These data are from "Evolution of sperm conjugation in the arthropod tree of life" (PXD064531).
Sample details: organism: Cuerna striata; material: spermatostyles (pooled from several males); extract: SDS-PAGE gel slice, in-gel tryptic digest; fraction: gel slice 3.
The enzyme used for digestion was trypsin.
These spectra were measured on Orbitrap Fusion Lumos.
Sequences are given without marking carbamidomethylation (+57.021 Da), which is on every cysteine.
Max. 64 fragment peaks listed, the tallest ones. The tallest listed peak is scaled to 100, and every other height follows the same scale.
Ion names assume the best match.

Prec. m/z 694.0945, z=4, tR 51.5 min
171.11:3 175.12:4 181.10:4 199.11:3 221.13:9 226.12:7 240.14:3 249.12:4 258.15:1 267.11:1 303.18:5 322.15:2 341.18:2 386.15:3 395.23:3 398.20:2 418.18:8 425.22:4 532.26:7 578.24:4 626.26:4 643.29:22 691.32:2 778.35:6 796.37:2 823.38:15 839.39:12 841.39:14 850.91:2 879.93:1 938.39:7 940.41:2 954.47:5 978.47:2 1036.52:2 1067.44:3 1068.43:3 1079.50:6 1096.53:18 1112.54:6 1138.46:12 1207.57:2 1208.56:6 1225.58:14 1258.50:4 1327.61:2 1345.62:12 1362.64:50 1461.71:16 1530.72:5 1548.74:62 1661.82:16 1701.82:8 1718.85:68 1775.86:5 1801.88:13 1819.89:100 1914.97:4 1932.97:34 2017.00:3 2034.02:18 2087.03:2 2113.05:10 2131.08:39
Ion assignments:
mz,ion
175.12,y1
425.22,y3
839.39,y7
1096.53,y9
1225.58,y10
1362.64,y11
1461.71,y12
1548.74,y13
1661.82,y14
1718.85,y15
1819.89,y16
1932.97,y17
2034.02,y18
2131.08,y19
258.15,b2
418.18,b3
643.29,b5
322.15,b5^2
841.39,b7
954.47,b8
1112.54,b10
978.47,y8-NH3
1079.50,y9-NH3
1207.57,y10-H2O
1208.56,y10-NH3
1345.62,y11-NH3
1530.72,y13-H2O
1701.82,y15-NH3
850.91,y15-H2O^2
1801.88,y16-H2O
1914.97,y17-H2O
2017.00,y18-NH3
2113.05,y19-H2O
240.14,b2-H2O
626.26,b5-NH3
823.38,b7-H2O
171.11,internal-GI
181.10,internal-PT-H2O
199.11,internal-PT
226.12,internal-PQ
267.11,internal-HE
386.15,internal-CPQ
Peptide candidates:
- KECPQPTITGISVHETRPTSEYSR (confidence 0.99)
Mods: only the fixed ones | Theoretical neutral mass: 2772.3501 Da | Share of listed intensity explained: 88% | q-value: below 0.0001 | Stretches of unproven order: K1-E2, P4-Q5, T16-R17, P18-E21, Y22-S23